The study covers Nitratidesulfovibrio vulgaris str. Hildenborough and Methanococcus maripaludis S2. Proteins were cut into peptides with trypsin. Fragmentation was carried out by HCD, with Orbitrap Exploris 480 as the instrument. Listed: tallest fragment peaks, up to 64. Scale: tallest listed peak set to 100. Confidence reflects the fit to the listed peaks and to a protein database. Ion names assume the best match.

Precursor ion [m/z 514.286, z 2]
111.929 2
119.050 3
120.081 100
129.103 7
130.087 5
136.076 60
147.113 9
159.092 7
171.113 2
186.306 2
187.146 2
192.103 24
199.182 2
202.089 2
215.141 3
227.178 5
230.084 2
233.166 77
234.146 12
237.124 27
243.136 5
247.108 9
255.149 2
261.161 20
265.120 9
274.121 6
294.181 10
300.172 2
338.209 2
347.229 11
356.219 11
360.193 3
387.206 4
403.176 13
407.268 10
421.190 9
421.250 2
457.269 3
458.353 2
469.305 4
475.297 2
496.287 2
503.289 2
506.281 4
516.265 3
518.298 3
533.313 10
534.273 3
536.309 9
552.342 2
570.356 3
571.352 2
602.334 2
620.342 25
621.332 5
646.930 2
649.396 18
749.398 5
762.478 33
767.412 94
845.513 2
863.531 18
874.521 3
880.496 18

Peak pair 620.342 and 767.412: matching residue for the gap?
The two peaks differ by 147.070; this matches phenylalanine (F), residue mass 147.068.

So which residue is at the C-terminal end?
Lysine, written K.

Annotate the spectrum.
m/z 120.081: imm. F
m/z 129.103: y1-H2O
m/z 130.087: y1-NH3
m/z 147.113: y1
m/z 159.092: imm. W
m/z 233.166: a2
m/z 234.146: y2
m/z 261.161: b2
m/z 274.121: int SW
m/z 300.172: int WL
m/z 347.229: y3
m/z 387.206: int SWL
m/z 403.176: int FSW-H2O
m/z 421.190: int FSW
m/z 533.313: y4
m/z 534.273: int LFSW
m/z 602.334: y5-H2O
m/z 620.342: y5
m/z 749.398: y6-H2O
m/z 767.412: y6
m/z 880.496: y7

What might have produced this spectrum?
FLFSWLSK
Match confidence: secure

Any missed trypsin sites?
Zero missed sites.